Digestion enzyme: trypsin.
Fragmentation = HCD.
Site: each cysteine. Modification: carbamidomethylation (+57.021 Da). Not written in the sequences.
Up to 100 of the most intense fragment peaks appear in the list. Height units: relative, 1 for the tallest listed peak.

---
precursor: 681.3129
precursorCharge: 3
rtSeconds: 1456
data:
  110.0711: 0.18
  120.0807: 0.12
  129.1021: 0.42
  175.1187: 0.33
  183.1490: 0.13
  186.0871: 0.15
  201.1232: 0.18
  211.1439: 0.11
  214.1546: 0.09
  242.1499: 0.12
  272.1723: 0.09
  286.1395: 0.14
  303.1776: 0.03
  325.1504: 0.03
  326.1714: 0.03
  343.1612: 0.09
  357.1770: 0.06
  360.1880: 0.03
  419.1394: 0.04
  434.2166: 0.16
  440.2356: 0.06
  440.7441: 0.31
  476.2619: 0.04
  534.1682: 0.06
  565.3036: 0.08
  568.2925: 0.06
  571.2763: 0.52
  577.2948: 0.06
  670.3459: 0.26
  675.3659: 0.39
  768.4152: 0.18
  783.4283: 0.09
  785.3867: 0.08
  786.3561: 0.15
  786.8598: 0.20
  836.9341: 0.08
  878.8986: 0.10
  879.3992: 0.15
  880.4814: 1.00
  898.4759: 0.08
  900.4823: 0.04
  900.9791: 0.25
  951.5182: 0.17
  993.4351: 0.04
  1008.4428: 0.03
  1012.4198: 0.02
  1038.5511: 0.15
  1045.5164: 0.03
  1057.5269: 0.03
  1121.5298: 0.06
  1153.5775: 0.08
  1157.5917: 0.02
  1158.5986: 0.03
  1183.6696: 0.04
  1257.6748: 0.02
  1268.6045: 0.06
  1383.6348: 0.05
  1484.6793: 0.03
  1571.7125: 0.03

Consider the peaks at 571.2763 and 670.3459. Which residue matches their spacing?
The gap equals 99.0696 and corresponds to valine (V), which has a residue mass of 99.0684.

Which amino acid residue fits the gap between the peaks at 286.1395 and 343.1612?
The observed gap, 57.0217, agrees with the residue mass of glycine (G), 57.0215.

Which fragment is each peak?
175.1187: y1 +R, 434.2166: y3 +CV, 571.2763: y4 +H, 670.3459: y5 +V, 783.4283: y6 +L, 880.4814: y7 +P, 440.7441: y7++, 951.5182: y8 +A, 476.2619: y8++, 1038.5511: y9 +S, 1153.5775: y10 +D, 577.2948: y10++, 1268.6045: y11 +D, 1383.6348: y12 +D, 1484.6793: y13 +T, 1571.7125: y14 +S, 786.3561: y14++, 878.8986: y16++ +GQ, 286.1395: b3 +GDI, 343.1612: b4 +G, 568.2925: y10-H2O++, 325.1504: b4-H2O, 183.1490: int(PL-CO), 186.0871: int(GQ), 211.1439: int(PL), 419.1394: int(STDD), 110.0711: H immonium, 786.8598: y14++ iso1, 879.3992: y16++ iso1

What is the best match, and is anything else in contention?
#1 GDIGQSTDDDSAPLVHCVR	99%

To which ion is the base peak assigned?
The peak at m/z 880.4814 is the ion y7, which here means the last 7 residues (PLVHCVR), charge 1+.

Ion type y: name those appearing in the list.
y1, y3, y4, y5, y6, y7, y8, y9, y10, y11, y12, y13, y14 and y16.